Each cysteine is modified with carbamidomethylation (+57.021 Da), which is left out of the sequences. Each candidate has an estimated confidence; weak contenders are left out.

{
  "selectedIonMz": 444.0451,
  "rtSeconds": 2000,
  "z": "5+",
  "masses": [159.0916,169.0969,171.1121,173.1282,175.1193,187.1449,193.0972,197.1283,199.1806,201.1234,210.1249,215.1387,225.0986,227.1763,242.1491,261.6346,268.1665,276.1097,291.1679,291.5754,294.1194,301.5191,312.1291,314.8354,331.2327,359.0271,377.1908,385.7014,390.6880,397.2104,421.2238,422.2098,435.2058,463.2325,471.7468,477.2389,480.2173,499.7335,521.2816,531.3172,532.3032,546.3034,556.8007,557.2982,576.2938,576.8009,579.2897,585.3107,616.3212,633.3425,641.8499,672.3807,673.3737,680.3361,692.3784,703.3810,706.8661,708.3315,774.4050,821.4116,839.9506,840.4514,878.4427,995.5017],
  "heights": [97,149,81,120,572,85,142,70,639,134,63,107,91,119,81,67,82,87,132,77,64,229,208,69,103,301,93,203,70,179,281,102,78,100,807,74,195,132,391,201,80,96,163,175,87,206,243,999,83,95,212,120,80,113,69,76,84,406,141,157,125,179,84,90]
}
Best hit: LLSSHPAVEIGAVTAHSSAGRR (99%)
Modifications: none
Mass error: +3.1 ppm
Bonds covered: 12 of 21
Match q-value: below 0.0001
Peak labels: 169.10 -> int PA, 171.11 -> int AV, 173.13 -> int LS-CO, 175.12 -> y1, 199.18 -> a2, 201.12 -> int LS, 225.10 -> int SH, 227.18 -> b2, 242.15 -> int IGA, 268.17 -> int PAV, 294.12 -> int SSH-H2O, 312.13 -> int SSH, 314.84 -> y9(3+), 377.19 -> y7-NH3(2+), 385.70 -> y7(2+), 397.21 -> int PAVE, 421.22 -> y8(2+), 463.23 -> y9-NH3(2+), 471.75 -> y9(2+), 521.28 -> y10(2+), 546.30 -> y5, 556.80 -> y11(2+), 557.30 -> y11(2+) iso1, 576.80 -> y12-NH3(2+), 585.31 -> y12(2+), 616.32 -> y6-NH3, 633.34 -> y6, 641.85 -> y13(2+), 839.95 -> y17(2+), 840.45 -> y17(2+) iso1, 995.50 -> y20(2+)

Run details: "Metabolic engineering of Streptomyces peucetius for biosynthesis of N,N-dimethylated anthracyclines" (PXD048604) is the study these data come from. Source species: Streptomyces peucetius subsp. caesius. Peptides were produced with trypsin as the protease. Which instrument and fragmentation? Q Exactive HF and HCD.